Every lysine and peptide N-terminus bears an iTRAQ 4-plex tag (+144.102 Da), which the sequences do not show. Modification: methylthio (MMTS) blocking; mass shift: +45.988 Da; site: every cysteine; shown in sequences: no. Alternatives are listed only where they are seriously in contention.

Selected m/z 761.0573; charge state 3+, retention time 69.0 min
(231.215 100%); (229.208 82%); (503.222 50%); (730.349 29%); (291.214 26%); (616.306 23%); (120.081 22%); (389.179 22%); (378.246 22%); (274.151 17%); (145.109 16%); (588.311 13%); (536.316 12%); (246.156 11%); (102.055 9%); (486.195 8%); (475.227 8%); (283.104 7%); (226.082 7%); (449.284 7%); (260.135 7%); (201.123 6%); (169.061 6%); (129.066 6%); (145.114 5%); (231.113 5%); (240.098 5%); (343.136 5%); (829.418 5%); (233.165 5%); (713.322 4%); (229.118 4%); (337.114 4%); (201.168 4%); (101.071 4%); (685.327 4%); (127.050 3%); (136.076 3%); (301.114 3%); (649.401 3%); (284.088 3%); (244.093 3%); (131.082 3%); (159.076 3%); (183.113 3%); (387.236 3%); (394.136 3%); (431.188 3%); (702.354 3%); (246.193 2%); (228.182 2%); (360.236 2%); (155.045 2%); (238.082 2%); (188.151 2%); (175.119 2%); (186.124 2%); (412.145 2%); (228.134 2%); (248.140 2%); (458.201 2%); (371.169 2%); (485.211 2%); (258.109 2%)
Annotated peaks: 291.21 = y1 +K; 378.25 = y2 +S; 449.28 = y3 +A; 536.32 = y4 +S; 649.40 = y5 +I; 274.15 = b1 +E; 389.18 = b2 +D; 503.22 = b3 +N; 616.31 = b4 +I; 730.35 = b5 +N; 829.42 = b6 +V; 360.24 = y2-H2O; 371.17 = b2-H2O; 485.21 = b3-H2O; 486.20 = b3-NH3; 713.32 = b5-NH3; 246.16 = a1; 475.23 = a3; 588.31 = a4; 702.35 = a5; 131.08 = int SA-CO; 159.08 = int SA; 183.11 = int IS-H2O; 201.12 = int IS; 226.08 = int NE-H2O; 228.13 = int NI; 229.12 = int VE; 240.10 = int EQ-H2O; 244.09 = int NE; 258.11 = int EQ; 283.10 = int EGN-H2O; 301.11 = int EGN; 101.07 = Q immonium; 102.06 = E immonium; 120.08 = F immonium; 145.11 = intact tag
Candidate: EDNINVVEGNEQFISASK [0.99]
Modifications: only the fixed ones | Matched intensity: 58% | Backbone bonds with an ion: 11 of 17 | Protein: Serine protease 1 (PRSS1, P00760) | Position in protein: 75-92 | Observed mass: 2280.150 Da | Peptide ends: one end was not made by the enzyme | Stretches of unproven order: V7-F13

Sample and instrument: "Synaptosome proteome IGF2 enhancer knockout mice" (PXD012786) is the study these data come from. Species: Mus musculus. Protease: trypsin. Instrument | Q Exactive.